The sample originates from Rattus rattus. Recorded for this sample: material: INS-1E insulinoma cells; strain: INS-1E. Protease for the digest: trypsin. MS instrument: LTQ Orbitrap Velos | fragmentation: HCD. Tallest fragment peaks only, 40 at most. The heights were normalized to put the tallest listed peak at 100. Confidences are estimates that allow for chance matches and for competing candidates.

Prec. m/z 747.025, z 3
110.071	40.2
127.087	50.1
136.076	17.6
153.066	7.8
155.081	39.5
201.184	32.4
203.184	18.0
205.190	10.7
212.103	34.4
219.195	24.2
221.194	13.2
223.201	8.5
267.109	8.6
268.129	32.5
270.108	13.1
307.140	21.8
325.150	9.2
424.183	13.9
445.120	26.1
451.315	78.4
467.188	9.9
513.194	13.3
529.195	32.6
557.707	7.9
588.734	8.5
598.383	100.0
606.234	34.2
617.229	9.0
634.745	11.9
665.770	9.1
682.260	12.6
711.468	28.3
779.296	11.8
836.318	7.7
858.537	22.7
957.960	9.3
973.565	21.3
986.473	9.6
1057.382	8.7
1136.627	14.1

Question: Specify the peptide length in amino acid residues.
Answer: 17 residues.

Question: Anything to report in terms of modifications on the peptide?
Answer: Yes, namely acetylation on the N-terminus and an iTRAQ 8-plex tag on K17.

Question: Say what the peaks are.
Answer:
y1 451.315
y2 598.383
y3 711.468
y4 858.537
y5 973.565
y6 1136.627
y13(2+) 957.960
y14(2+) 986.473
b3 268.129
b4 325.150
b2-18 153.066
b4-18 307.140
b13-18(2+) 682.260
internal GP-28 127.087
internal GP 155.081
internal GPG 212.103
internal EH 267.109
internal PGD 270.108
internal PGPGD 424.183
internal PGDQD 513.194
imm. H 110.071
imm. Y 136.076

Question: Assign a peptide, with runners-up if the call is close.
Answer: (ac)-AGPGPGDQDEHYDFLFK(itraq8) 99%

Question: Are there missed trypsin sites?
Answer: It has none.

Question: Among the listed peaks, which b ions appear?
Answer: b3 and b4.